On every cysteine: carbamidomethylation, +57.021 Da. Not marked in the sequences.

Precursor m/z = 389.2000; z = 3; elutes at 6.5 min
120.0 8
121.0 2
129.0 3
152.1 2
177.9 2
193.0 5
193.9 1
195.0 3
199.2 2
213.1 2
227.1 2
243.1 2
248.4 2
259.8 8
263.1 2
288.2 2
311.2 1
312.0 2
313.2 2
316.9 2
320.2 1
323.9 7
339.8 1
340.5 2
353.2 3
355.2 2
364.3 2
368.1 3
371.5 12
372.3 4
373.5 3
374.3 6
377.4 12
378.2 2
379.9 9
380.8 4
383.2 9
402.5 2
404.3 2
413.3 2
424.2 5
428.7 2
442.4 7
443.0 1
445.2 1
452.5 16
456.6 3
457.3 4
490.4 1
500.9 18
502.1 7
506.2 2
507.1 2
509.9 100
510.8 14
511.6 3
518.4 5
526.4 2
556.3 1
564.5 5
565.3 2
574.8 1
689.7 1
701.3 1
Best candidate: FNGTVKAEDGK [70%]; alternatively anything else [30%]
Peak assignments: immonium F (120.0); precursor-H2O 3+ (383.2); y9 2+ (452.5); y10-H2O 2+ (500.9); y10 2+ (509.9)

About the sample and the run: The sample analysed here came from Rattus norvegicus. Sample details: strain: Brown Norway; material: retina; health: ocular hypertension; treatment: hypertonic saline episcleral vein injection; time: 3 weeks after ocular hypertension. Proteolysis: trypsin. Spectra were acquired on LTQ Orbitrap Velos. Fragment m/z values are accurate only to about 0.5.